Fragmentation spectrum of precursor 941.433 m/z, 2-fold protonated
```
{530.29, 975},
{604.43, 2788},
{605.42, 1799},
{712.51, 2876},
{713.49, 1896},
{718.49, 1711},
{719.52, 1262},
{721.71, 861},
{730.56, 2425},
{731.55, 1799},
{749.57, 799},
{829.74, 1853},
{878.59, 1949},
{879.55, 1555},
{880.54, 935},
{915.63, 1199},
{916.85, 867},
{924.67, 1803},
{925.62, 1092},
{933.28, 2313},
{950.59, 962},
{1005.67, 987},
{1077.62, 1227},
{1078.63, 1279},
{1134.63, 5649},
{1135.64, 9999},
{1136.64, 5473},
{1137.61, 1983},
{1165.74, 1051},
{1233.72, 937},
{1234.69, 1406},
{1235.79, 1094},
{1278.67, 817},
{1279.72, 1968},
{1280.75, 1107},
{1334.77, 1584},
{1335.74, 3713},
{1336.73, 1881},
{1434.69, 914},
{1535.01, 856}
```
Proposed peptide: SPYTVTVGQAC(cam)NPSAC(cam)R(me)
Chance of being right: 0.80
Other possibilities: another sequence or form 0.20
Fragment annotation: 604.43 [y5]; 718.49 [y6]; 730.56 [b7-H2O]; 878.59 [y7]; 915.63 [b9-H2O]; 1077.62 [y9]; 1134.63 [y10]; 1233.72 [y11]; 1278.67 [b12]; 1334.77 [y12]

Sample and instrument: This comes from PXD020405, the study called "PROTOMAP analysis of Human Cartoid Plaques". Species sampled: Homo sapiens. Conditions of this sample: material: carotid atherosclerotic plaque tissue; clinical group: carotid atherosclerosis; method: SDS-PAGE in-gel tryptic digest, label-free LC-MS/MS; fraction: gel band 2. Enzymatic digestion was performed using trypsin. The data were collected using CID fragmentation. Expect fragment mass errors of up to 0.5 m/z.